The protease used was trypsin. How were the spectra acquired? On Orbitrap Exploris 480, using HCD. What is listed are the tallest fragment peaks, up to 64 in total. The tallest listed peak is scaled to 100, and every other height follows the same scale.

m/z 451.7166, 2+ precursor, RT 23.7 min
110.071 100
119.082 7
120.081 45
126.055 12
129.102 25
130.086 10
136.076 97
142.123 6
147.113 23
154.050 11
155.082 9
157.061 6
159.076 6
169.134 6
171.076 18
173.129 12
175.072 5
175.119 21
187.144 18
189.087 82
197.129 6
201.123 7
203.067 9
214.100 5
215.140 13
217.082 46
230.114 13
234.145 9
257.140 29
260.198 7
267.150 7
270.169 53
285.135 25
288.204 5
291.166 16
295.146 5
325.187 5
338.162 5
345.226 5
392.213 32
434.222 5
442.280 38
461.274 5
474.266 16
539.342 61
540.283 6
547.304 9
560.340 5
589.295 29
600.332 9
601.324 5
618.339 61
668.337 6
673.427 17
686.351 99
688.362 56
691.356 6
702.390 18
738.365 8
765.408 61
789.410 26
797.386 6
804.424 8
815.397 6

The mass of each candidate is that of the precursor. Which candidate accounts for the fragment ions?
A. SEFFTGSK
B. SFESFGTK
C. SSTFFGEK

Best fit: A

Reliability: 0.99
Fragment annotation: y6 (686.351); a2 (189.087); b2 (217.082); immonium F (120.081); y4 (392.213); y1-H2O (129.102); y1 (147.113); y3 (291.166); y1-NH3 (130.086); y2 (234.145); y6-H2O (668.337); y7-H2O (797.386); y7 (815.397)